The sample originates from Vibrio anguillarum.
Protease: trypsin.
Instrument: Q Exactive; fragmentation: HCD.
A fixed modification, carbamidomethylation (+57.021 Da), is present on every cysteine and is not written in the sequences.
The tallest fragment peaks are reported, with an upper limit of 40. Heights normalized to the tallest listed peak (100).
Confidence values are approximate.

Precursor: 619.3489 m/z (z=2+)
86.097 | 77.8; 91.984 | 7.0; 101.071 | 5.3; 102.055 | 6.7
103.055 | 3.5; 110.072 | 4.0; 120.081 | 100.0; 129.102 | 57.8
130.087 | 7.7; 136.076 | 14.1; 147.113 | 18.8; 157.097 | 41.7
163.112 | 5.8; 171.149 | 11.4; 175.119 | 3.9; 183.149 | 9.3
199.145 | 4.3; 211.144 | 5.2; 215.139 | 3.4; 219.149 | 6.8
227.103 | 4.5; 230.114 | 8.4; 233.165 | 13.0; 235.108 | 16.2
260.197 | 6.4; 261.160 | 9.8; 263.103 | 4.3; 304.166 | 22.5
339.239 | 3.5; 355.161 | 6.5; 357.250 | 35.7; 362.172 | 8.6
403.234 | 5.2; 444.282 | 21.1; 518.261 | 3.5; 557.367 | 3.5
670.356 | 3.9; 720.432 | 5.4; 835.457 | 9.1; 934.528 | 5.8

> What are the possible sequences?
(carb)-LFVDYLSPLK
How sure: good, 90%

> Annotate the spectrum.
  120.08 immonium F
  86.10 immonium L/I
  129.10 a1
  157.10 b1
  357.25 y3
  304.17 b2
  444.28 y4
  147.11 y1
  136.08 immonium Y
  183.15 PL-CO internal
  835.46 y7
  362.17 FVD internal
  130.09 y1-NH3
  260.20 y2
  934.53 y8
  720.43 y6
  211.14 PL internal
  403.23 b3
  339.24 y3-H2O
  518.26 b4
  557.37 y5

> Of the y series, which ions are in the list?
y1, y2, y3, y4, y5, y6, y7 and y8.

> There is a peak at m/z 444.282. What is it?
The peak at m/z 444.282 comes from y4, that is, the last 4 residues (SPLK), charge 1+.

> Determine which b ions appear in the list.
b1, b2, b3 and b4.

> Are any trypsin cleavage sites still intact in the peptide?
Zero missed sites.